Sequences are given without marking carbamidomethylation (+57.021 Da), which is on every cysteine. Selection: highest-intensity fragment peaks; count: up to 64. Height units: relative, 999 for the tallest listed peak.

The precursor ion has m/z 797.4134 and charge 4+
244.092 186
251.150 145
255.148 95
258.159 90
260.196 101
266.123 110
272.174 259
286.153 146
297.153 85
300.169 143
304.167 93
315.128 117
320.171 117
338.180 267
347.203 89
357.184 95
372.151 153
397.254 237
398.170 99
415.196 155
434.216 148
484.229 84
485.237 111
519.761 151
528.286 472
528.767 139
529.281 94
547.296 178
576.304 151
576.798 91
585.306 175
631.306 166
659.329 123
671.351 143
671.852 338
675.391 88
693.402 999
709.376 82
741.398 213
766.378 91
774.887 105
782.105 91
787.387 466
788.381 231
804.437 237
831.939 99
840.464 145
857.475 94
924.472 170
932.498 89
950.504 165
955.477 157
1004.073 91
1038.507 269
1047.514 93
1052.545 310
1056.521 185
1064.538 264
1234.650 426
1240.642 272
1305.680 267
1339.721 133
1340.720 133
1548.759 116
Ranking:
  GVFAFHQPATLAVWLDQAGLNEQPAQHLK 99%
Molecular formula: C147H220N40O40
Matched intensity: 70%
Cleavages seen: 16 of 28
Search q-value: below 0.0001
Species: Nitrospira moscoviensis
Measured neutral mass: 3185.624 Da
Residues the ladder does not order: G1-F3, A4-H6, P8-A9, W14-L15, D16-Q17, G19-L20, E22-Q23, P24-Q26, L28-K29
Peak labels:
244.092 186 int(DQ)
251.150 145 int(HL)
255.148 95 n/a
258.159 90 n/a
260.196 101 y2
266.123 110 int(HQ)
272.174 259 int(WL-CO)
286.153 146 b3-H2O
297.153 85 int(QPA)
300.169 143 int(WL)
304.167 93 b3
315.128 117 int(DQA)
320.171 117 n/a
338.180 267 n/a
347.203 89 y6++
357.184 95 n/a
372.151 153 int(NEQ)
397.254 237 y3
398.170 99 n/a
415.196 155 int(WLD)
434.216 148 b8-NH3++
484.229 84 int(AFHQ)
485.237 111 int(LNEQ)
519.761 151 b10-H2O++
528.286 472 n/a
528.767 139 b10++
529.281 94 n/a
547.296 178 int(PAQHL)
576.304 151 b11-H2O++
576.798 91 b11-NH3++
585.306 175 b11++
631.306 166 n/a
659.329 123 b6
671.351 143 n/a
671.852 338 n/a
675.391 88 n/a
693.402 999 y6
709.376 82 n/a
741.398 213 n/a
766.378 91 y14-NH3++
774.887 105 y14++
782.105 91 n/a
787.387 466 b7
788.381 231 n/a
804.437 237 y7-NH3
831.939 99 n/a
840.464 145 n/a
857.475 94 n/a
924.472 170 y16++
932.498 89 y8-H2O
950.504 165 y8
955.477 157 b9
1004.073 91 n/a
1038.507 269 b10-H2O
1047.514 93 y9-NH3
1052.545 310 n/a
1056.521 185 b10
1064.538 264 y9
1234.650 426 y11
1240.642 272 b12
1305.680 267 y12
1339.721 133 b13
1340.720 133 b13 13C
1548.759 116 y14

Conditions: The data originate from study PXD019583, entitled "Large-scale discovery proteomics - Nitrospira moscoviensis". The sample derives from Nitrospira moscoviensis. Conditions of this sample: run type: fraction series; strain: M-1; genome: NZ_CP011801.1; material: cells; medium: NOB mineral salts medium with nitrite; setting: membrane bioreactor, steady state; extract: soluble protein fraction, high pH reversed-phase fractionated; fraction: high pH fraction 8. Protein digestion was performed with trypsin. Spectrometer: Q Exactive.